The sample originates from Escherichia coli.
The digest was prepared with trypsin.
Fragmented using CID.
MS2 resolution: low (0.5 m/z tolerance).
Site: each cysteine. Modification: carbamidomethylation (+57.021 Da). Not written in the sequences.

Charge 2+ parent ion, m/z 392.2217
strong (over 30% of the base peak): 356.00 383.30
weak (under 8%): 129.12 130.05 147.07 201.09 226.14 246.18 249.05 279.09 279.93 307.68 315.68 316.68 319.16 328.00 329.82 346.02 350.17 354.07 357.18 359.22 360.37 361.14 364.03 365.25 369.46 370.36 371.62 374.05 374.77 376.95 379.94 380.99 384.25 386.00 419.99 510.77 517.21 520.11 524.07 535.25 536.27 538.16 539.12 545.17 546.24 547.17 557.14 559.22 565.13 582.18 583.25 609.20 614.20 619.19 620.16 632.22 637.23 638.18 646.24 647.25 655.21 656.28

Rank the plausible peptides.
HSEALVK - firm, 99%

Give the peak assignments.
129.12  y1-H2O
147.07  y1
383.30  parent-H2O^2+
538.16  b5
539.12  b5 isotope
619.19  b6-H2O
620.16  b6-H2O isotope
637.23  b6
638.18  b6 isotope
646.24  y6
647.25  y6 isotope

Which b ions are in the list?
b5 and b6.

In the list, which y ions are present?
y1 and y6.

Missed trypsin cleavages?
None present.